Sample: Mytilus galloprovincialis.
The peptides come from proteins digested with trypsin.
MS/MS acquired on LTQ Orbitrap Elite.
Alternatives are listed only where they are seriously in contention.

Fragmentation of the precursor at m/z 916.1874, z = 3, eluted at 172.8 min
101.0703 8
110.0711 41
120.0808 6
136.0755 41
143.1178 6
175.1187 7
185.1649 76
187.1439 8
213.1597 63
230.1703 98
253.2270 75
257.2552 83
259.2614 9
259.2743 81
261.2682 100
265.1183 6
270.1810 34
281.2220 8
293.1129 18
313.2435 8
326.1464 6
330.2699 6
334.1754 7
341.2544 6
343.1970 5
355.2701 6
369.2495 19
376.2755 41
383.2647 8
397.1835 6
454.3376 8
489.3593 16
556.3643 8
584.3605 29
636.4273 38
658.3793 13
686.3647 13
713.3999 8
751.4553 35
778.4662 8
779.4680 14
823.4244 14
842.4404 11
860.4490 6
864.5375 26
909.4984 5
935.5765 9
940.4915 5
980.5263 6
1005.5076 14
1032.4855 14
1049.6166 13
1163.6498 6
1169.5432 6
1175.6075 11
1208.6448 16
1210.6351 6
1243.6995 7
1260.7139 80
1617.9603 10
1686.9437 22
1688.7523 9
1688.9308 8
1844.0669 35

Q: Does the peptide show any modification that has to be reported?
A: Yes, record a TMT 6/10/11-plex tag on K11 and a TMT 6/10/11-plex tag on K20.

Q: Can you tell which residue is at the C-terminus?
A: K = lysine.

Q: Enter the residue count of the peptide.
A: Number of residues: 20.

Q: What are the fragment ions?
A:
- tag ion, 230.1703
- y(9), 1260.7139
- a(2), 185.1649
- b(2), 213.1597
- y(1), 376.2755
- Imm-Y, 136.0755
- y(3), 636.4273
- y(12), 1844.0669
- y(4), 751.4553
- LVG internal, 270.1810
- PEK(tmt) internal, 584.3605
- y(5), 864.5375
- b(4), 369.2495
- y(2), 489.3593
- y(7), 1049.6166
- y(10), 1617.9603
- y(6), 935.5765
- LVGL internal, 383.2647
- EPEK(tmt) internal, 713.3999
- GLY internal, 334.1754
- Imm-F, 120.0808
- a(4), 341.2544
- PNNA internal, 397.1835
- PNN internal, 326.1464
- PEK(tmt)PNN internal, 909.4984

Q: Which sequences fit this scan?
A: VLVGLYEEPEK(tmt)PNNALDFLK(tmt)
Chance of being right: 0.98
Close rivals: none close

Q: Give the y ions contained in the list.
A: y1, y2, y3, y4, y5, y6, y7, y9, y10 and y12.

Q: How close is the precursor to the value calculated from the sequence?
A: Calculation gives m/z 916.1859, hence an error of +1.6 ppm.

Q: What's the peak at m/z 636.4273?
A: The ion y(3) gives the peak at m/z 636.4273; it corresponds to the last 3 residues (FLK), charge 1+.

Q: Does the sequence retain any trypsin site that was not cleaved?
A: Missed sites: 0.